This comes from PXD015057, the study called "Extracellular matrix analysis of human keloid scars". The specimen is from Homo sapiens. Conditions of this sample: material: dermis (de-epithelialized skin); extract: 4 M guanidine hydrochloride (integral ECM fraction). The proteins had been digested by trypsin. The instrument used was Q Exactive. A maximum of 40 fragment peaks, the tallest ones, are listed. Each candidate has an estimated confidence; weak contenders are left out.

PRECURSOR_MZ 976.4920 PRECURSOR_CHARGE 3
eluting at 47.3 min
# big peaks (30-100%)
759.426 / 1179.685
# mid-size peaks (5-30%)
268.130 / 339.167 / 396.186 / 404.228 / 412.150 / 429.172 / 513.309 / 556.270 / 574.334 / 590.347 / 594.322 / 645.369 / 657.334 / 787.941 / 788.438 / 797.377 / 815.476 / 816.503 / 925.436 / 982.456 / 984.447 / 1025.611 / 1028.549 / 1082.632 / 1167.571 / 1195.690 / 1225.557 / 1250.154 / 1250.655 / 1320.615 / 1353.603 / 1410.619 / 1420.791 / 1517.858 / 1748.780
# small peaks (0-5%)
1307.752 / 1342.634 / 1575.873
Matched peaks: 404.23 y4; 574.33 y6 +GI; 645.37 y7 +A; 815.48 y9 +GI; 1025.61 y11 +PL; 513.31 y11++; 1082.63 y12 +G; 1179.69 y13 +P; 590.35 y13++; 1307.75 y15 +GA; 1420.79 y16 +P[+15.9949]; 1517.86 y17 +P; 759.43 y17++; 787.94 y18++ +G; 1250.15 y28++; 429.17 b5; 984.45 b11; 1225.56 b14 +P[+15.9949]GA; 1353.60 b15 +Q; 1410.62 b16 +G; 1748.78 b20; 412.15 b5-NH3; 268.13 GPP[+15.9949] internal; 339.17 PP[+15.9949]GA internal; 396.19 QGPP[+15.9949] internal; 556.27 PGEKGS internal; 788.44 y18++ 13C; 1250.66 y28++ 13C
Peptide: GDAGQPGEKGSP[+15.9949]GAQGPP[+15.9949]GAPGPLGIAGITGAR (very weak)
Observed mass: 2926.454 Da